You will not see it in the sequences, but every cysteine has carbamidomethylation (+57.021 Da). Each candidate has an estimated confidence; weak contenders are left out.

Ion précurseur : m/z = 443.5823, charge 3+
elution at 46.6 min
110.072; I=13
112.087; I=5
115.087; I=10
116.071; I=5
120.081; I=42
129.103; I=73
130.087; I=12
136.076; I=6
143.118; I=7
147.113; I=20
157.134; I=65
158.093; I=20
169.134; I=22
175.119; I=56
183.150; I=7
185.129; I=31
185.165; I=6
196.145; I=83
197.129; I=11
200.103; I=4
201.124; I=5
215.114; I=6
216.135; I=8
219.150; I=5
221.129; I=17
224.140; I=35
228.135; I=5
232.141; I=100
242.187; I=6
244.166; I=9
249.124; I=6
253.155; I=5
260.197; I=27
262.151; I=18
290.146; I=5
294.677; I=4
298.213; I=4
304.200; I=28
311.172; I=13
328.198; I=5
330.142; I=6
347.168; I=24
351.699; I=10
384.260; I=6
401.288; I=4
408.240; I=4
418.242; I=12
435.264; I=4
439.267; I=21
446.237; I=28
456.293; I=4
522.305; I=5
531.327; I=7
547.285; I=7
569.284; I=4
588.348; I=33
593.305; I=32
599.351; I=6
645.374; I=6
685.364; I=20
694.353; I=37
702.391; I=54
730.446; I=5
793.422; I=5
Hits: {"QLS[Dehydrated]KPVTFVDGR": "65%"}
Fragment annotation: 112.087 (imm(R-NH3)); 120.081 (imm(F)); 158.093 (y1-NH3); 175.119 (y1); 215.114 (y2-NH3); 224.140 (b2-H2O); 232.141 (y2); 311.172 (b3); 330.142 (y3-NH3); 347.168 (y3); 439.267 (b4); 446.237 (y4); 593.305 (y5); 694.353 (y6); 793.422 (y7)

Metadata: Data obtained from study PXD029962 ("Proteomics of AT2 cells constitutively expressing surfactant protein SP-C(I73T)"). Sample origin: Mus musculus. Proteomic comparison of isolated lung alveolar type 2 cells from postnatal day 21 mice. Mice carry the surfactant protein C I73T knock-in mutation, with or without AT2-specific Emc3 deletion, and are compared with controls. The aim is to see how Emc3 loss changes the proteome altered by the mutation. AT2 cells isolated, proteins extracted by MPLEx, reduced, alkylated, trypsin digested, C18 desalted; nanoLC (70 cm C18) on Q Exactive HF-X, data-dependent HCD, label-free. Recorded for this sample: strain: C57BL/6J; material: isolated lung alveolar type 2 cells; genotype: Sftpc I73T knock-in with Emc3 deletion in AT2 cells (I73T/CreERT;Emc3 flox/flox). Digested with trypsin. The peptide ions were fragmented by HCD.